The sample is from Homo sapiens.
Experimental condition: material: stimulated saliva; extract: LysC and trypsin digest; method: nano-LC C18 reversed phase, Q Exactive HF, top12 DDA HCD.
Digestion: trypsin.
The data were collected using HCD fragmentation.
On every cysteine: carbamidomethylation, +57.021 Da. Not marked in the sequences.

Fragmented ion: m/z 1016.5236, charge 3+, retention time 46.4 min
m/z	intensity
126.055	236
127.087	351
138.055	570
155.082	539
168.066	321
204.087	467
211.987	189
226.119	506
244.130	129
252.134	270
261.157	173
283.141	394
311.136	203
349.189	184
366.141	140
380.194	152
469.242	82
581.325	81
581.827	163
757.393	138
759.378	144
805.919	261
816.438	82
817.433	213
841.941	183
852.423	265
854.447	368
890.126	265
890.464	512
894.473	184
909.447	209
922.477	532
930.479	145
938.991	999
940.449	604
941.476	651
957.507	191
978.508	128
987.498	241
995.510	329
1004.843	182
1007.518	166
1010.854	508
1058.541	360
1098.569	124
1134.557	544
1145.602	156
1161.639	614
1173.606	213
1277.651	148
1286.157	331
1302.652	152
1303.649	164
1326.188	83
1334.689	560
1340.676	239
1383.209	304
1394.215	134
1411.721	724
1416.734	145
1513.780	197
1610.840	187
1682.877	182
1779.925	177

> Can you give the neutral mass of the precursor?
It comes to 3046.549 Da, via (m/z − 1.00728) × 3.

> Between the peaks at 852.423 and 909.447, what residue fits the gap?
For a gap of 57.024, the match is glycine (G), with residue mass 57.021.

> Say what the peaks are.
261.157 [y2 +NK] | 852.423 [y8] | 909.447 [y9 +G] | 1134.557 [y11 +PQ] | 1416.734 [y14 +PGK] | 1513.780 [y15 +P] | 757.393 [y15^2+] | 1610.840 [y16 +P] | 805.919 [y16^2+] | 854.447 [y17^2+ +P] | 995.510 [y20^2+ +PQG] | 1173.606 [y24^2+] | 1286.157 [y26^2+ +PQ] | 1334.689 [y27^2+ +P] | 1383.209 [y28^2+ +P] | 922.477 [y28^3+] | 1411.721 [y29^2+ +G] | 226.119 [b2 +PQ] | 283.141 [b3 +G] | 380.194 [b4 +P] | 759.378 [b8] | 1058.541 [b11 +GNK] | 1340.676 [b14 +PQG] | 957.507 [b20^2+] | 1098.569 [b23^2+ +PQG] | 1394.215 [b29^2+] | 244.130 [y2-NH3] | 1302.652 [y13-NH3] | 1277.651 [y26-NH3^2+] | 1326.188 [y27-NH3^2+] | 1010.854 [precursor-NH3^3+] | 127.087 [int. GP-CO] | 155.082 [int. GP] | 252.134 [int. GPP] | 349.189 [int. GPPP] | 1303.649 [y13-NH3 iso1]

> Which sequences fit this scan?
1. PQGPPPQGGNKPQGPPPPGKPQGPPPQGDNK | almost certain